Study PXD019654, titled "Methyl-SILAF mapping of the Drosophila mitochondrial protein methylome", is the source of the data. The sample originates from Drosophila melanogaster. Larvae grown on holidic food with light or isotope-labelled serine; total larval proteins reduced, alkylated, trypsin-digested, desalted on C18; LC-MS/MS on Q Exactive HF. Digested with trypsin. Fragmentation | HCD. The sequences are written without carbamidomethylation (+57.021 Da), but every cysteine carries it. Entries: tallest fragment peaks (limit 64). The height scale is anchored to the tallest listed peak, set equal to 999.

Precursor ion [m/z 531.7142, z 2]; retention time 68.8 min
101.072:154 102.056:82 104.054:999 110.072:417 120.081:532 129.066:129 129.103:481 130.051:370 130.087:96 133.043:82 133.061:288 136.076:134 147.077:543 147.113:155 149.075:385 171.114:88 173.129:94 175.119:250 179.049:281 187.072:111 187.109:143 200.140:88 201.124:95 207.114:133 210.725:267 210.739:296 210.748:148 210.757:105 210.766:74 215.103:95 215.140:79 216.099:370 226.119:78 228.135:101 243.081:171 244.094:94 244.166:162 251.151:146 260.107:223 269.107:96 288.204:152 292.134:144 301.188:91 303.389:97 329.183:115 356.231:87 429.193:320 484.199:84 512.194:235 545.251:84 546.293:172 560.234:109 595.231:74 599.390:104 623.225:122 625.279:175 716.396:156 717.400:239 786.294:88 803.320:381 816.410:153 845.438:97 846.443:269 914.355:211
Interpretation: MQNEMHLC
Confidence: confident
Modified residues: only the fixed ones
Backbone bonds with an ion: 5 of 7
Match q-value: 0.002
Source protein: GEO08987p1 (Dmel\CG5323, Q7JVK8)
Residues: 28-35
Measured neutral mass: 1061.414 Da
Interpreted peaks:
immonium Q: 101.072
immonium E: 102.056
immonium M: 104.054
immonium H: 110.072
immonium C(cam): 133.043
y1: 179.049
b2-NH3: 243.081
b2: 260.107
y2: 292.134
y3: 429.193
internal NEMH: 512.194
y4: 560.234
y6-NH3: 786.294
y6: 803.320
y7-NH3: 914.355